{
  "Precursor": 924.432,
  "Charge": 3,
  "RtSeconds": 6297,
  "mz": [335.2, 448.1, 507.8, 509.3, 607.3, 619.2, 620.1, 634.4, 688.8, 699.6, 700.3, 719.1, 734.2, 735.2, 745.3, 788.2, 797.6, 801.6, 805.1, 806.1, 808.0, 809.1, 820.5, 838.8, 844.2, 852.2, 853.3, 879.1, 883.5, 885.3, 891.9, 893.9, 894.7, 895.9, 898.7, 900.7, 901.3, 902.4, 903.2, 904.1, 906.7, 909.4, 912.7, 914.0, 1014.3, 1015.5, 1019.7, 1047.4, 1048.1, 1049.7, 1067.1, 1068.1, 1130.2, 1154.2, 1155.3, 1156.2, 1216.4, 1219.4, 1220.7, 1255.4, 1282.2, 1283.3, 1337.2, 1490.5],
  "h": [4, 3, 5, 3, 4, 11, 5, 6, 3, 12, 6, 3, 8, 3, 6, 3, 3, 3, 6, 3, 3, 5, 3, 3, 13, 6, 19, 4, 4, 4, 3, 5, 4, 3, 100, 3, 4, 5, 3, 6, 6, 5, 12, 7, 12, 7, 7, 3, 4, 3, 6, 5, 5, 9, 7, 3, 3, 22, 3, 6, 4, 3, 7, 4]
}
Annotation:
| m/z | ion |
|---|---|
| 448.1 | y3 |
| 619.2 | y5 |
| 734.2 | y6 |
| 805.1 | y7 |
| 1067.1 | y9 |
| 1154.2 | y10 |
| 879.1 | y15 2+ |
| 1049.7 | y18 2+ |
| 788.2 | b6 |
| 901.3 | b7 |
| 1014.3 | b8 |
| 1216.4 | b10 |
| 688.8 | b11 2+ |
| 745.3 | b12 2+ |
| 853.3 | b14 2+ |
| 1219.4 | b21 2+ |
| 844.2 | b14-H2O 2+ or b14-NH3 2+ |
| 620.1 | y5 13C |
| 735.2 | y6 13C |
| 806.1 | y7 13C |
| 1015.5 | b8 13C |
| 1068.1 | y9 13C |
| 1155.3 | y10 13C |
First choice: [TMT6plex]-GASLDDLIDSC[Carbamidomethyl]IQSFDADGNLC[Carbamidomethyl]R - very strong
Calculated mass: 2770.2741 Da; Bond coverage: 14 of 22; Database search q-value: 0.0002; Protein: RAS guanyl-releasing protein 1 (Rasgrp1, Q9Z1S3); Location: 59-81; Precursor neutral mass: 2770.274 Da; Order not fixed by the main ion series: G1-D5, D9-S10, F15-D16, G19-N20, C22-R23

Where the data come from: Sample: Mus musculus. Digestion of the proteins employed trypsin. Acquired with CID fragmentation. The fragment scans are low resolution (about ±0.5 m/z).